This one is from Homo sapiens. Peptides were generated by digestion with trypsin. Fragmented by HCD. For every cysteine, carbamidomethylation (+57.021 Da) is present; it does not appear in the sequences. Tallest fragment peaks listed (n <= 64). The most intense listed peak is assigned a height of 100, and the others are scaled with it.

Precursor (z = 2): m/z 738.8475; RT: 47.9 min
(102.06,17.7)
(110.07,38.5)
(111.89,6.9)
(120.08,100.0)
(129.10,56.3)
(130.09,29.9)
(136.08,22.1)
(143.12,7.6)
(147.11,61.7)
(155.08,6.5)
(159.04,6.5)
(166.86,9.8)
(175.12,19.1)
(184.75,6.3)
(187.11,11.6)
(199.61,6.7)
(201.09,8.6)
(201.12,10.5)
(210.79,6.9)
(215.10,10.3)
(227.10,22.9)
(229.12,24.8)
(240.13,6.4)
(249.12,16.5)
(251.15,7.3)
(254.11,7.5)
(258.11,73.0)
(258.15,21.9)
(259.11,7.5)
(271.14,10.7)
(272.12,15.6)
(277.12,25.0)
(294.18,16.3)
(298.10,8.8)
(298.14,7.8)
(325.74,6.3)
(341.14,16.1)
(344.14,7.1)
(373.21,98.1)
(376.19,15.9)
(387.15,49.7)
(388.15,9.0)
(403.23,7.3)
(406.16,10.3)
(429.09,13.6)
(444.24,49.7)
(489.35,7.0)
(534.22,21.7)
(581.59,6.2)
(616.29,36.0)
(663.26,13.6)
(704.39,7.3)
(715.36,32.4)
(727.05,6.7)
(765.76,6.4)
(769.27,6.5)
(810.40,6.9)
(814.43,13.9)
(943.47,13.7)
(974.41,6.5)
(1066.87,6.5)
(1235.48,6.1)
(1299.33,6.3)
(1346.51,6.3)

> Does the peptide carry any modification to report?
Yes, this peptide carries carbamylation on the N-terminus.

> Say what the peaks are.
{"Imm-E": 102.06, "Imm-F": 120.08, "y1-H2O": 129.10, "y1-NH3": 130.09, "y1": 147.11, "b1": 159.04, "int. VE-CO": 201.12, "int. PE": 227.10, "int. VE": 229.12, "int. EF-CO": 249.12, "b2": 258.11, "y2-H2O": 258.15, "int. EF-H2O": 259.11, "int. VGD": 272.12, "int. EF": 277.12, "int. APE": 298.14, "int. GDAP": 341.14, "y3": 373.21, "int. VEF": 376.19, "b3": 387.15, "int. EFE-H2O": 388.15, "int. EFE": 406.16, "y4": 444.24, "b4": 534.22, "y6": 616.29, "b5": 663.26, "y7": 715.36, "y8": 814.43, "y9": 943.47}

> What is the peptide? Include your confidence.
1. [Carbamyl]-DVEFEVVGDAPEK: firm, 99%

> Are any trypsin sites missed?
No, none.

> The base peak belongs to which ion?
The peak at m/z 120.08 is the ion Imm-F, which here means the immonium ion of phenylalanine.

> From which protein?
SUMO-activating enzyme subunit 2 (UBA2, Q9UBT2), residues 541 to 553.

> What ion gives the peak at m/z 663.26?
m/z 663.26 is b5: the first 5 residues (DVEFE), charge 1+.